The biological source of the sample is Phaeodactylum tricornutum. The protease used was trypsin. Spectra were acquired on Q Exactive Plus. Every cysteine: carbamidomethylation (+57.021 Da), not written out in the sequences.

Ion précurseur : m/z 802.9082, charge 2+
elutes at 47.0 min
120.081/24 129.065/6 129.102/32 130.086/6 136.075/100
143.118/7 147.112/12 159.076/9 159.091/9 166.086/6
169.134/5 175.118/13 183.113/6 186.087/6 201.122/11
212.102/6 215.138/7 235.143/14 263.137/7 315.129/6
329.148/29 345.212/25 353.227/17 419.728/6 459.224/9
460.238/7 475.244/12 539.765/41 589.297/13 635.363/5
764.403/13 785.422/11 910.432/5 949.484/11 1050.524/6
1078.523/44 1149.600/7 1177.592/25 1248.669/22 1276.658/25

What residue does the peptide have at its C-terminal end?
F (phenylalanine).

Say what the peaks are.
m/z 166.086: y1 +F
m/z 329.148: y2 +Y
m/z 353.227: b3 +RPV
m/z 635.363: b6 +PNA
m/z 764.403: b7 +E
m/z 949.484: b9 +GQ
m/z 475.244: b9(2+)
m/z 1078.523: b10 +E
m/z 539.765: b10(2+)
m/z 1177.592: b11 +V
m/z 589.297: b11(2+)
m/z 1276.658: b12 +V
m/z 1050.524: a10
m/z 1149.600: a11
m/z 1248.669: a12
m/z 186.087: internal NA
m/z 212.102: internal PN
m/z 235.143: internal VY-28
m/z 263.137: internal VY
m/z 315.129: internal NAE
m/z 120.081: imm. F
m/z 136.075: imm. Y

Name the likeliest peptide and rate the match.
RPVPNAEGQEVVYF, 99%

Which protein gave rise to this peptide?
Beta-adaptin appendage C-terminal subdomain domain-containing protein (PtAP1/2beta, B7S4C6), residues 829 to 842.

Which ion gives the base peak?
m/z 136.075 represents imm. Y, namely the immonium ion of tyrosine.

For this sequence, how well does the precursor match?
The theoretical value, m/z 802.9070, yields a relative error of +1.5 ppm.